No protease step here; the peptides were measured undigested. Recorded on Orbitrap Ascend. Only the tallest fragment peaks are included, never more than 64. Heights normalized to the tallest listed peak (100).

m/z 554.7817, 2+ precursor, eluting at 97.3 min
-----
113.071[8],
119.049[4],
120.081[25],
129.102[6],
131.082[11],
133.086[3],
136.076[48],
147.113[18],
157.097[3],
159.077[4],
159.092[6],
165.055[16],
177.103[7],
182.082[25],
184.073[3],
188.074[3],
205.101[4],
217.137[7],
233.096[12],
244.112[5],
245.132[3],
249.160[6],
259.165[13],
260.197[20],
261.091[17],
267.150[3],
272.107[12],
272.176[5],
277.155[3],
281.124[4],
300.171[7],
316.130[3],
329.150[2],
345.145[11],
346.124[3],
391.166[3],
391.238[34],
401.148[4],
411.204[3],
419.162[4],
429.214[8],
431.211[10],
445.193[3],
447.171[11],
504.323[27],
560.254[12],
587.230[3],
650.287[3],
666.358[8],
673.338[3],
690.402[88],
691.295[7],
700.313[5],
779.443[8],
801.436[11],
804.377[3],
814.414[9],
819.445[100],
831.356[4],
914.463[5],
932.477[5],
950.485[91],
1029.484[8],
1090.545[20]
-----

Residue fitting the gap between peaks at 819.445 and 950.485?
It works out to 131.040, which fits methionine (M) (residue mass 131.040).

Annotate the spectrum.
147.113 = y1 +K | 260.197 = y2 +I | 391.238 = y3 +M | 504.323 = y4 +I | 690.402 = y5 +W | 819.445 = y6 +E | 950.485 = y7 +M | 159.077 = b2 +GT | 419.162 = b4 +ME | 129.102 = y1-H2O | 801.436 = y6-H2O | 932.477 = y7-H2O | 272.107 = b3-H2O | 401.148 = b4-H2O | 587.230 = b5-H2O | 700.313 = b6-H2O | 831.356 = b7-H2O | 131.082 = a2 | 391.166 = a4 | 205.101 = internal TM-CO | 217.137 = internal IM-CO | 233.096 = internal TM | 245.132 = internal IM | 261.091 = internal ME | 272.176 = internal WI-CO | 300.171 = internal WI | 316.130 = internal EW | 411.204 = internal EWI-H2O | 429.214 = internal EWI | 431.211 = internal WIM | 447.171 = internal MEW | 560.254 = internal MEWI | 159.092 = Imm-W

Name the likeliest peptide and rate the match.
GTMEWIMIK 0.99